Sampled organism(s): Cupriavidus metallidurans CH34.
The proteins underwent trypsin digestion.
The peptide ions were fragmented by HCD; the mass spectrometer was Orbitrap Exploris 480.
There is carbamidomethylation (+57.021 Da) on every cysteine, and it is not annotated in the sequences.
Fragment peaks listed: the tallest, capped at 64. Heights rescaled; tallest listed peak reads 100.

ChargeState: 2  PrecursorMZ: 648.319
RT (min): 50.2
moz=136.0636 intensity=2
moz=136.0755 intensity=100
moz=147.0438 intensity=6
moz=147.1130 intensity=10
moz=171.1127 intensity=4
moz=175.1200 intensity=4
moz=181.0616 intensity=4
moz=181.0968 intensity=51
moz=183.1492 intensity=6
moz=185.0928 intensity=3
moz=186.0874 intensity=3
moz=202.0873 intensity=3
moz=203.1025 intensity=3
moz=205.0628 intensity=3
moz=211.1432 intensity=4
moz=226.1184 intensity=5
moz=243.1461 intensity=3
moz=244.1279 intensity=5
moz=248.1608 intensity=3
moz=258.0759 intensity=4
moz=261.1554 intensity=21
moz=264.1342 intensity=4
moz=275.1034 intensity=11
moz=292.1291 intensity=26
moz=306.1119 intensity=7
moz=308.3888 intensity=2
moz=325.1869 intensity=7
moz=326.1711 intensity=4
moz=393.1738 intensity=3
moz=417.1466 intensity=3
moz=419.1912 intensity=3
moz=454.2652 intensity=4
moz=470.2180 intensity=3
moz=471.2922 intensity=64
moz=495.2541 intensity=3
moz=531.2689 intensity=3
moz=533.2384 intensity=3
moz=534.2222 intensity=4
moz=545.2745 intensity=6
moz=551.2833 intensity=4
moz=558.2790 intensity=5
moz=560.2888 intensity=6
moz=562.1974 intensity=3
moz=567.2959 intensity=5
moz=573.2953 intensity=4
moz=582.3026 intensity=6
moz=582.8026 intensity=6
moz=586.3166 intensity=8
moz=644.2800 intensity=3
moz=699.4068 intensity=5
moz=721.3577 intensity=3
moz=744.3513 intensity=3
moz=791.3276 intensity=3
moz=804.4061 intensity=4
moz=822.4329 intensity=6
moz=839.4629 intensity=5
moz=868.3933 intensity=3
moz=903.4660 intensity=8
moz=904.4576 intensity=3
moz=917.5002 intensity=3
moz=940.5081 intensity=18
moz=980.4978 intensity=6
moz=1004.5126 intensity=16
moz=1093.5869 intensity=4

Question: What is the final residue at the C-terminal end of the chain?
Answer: Lysine [K].

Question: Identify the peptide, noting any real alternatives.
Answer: YQTGM[Oxidation]IDPLNK (confidence 99%)

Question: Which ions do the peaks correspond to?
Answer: 136.0755 imm Y, 471.2922 y4, 292.1291 b2, 261.1554 y2, 940.5081 y9-CH4SO, 1004.5126 y9, 275.1034 b2-NH3, 147.1130 y1, 586.3166 y5, 903.4660 y8, 306.1119 internal TGM[Oxidation], 325.1869 internal PLN, 183.1492 internal PL-CO, 699.4068 y6, 244.1279 y2-NH3, 839.4629 y8-CH4SO, 558.2790 y10-NH3²⁺, 454.2652 y4-NH3, 264.1342 a2, 211.1432 internal PL, 326.1711 internal IDP, 205.0628 internal GM[Oxidation], 243.1461 y2-H2O, 533.2384 b5-CH4SO, 393.1738 b3

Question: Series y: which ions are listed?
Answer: y1, y2, y4, y5, y6, y8 and y9.

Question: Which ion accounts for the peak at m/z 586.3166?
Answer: m/z 586.3166 is labelled y5, which refers to the last 5 residues (DPLNK), charge 1+.

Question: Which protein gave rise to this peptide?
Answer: Enzyme (Rmet_4770, Q1LDZ4), residues 6 to 16.

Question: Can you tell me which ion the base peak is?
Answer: Ion: imm Y. m/z: 136.0755. Corresponds to the immonium ion of tyrosine.